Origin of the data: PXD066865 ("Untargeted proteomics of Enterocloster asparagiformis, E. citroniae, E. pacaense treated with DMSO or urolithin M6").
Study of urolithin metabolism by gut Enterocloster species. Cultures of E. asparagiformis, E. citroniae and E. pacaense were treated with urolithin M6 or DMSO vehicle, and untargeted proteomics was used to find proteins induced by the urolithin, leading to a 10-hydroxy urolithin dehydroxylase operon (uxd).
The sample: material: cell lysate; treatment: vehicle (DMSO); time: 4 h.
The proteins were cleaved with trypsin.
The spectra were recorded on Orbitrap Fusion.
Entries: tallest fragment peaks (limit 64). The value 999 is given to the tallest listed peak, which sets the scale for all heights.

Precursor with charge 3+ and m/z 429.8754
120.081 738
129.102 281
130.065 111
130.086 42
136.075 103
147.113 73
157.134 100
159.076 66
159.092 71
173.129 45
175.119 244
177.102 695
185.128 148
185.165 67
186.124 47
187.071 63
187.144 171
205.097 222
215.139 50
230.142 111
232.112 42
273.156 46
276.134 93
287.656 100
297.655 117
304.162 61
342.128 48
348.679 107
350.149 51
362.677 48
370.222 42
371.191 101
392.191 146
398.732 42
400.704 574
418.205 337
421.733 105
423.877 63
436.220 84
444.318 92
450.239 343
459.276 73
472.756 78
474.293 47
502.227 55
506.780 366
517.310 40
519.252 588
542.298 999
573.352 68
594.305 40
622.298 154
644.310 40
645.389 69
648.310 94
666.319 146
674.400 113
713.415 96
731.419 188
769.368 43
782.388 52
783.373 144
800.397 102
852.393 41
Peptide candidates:
1. SGKYWFTNER	near certain, 99%
Modifications: none | Elemental formula: C59H82N16O17 | Precursor error: -0.0 ppm | Matched intensity: 30% | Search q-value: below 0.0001 | Protein match: PH domain-containing protein (WMQ36_18190, A0ABV1D956) | Species: Enterocloster hominis | Observed mass: 1286.604 Da | Order not fixed by the main ion series: S1-K3
Fragment annotation: immonium F (120.081); y4 (519.252); y3 (418.205); y1 (175.119); b5 (622.298); y5 (666.319); immonium Y (136.075); y5-H2O (648.310); b4 (436.220); immonium W (159.092); y2 (304.162); y4-NH3 (502.227); b3 (273.156); b6 (769.368); y6 (852.393); p(2+) (644.310); a5 (594.305)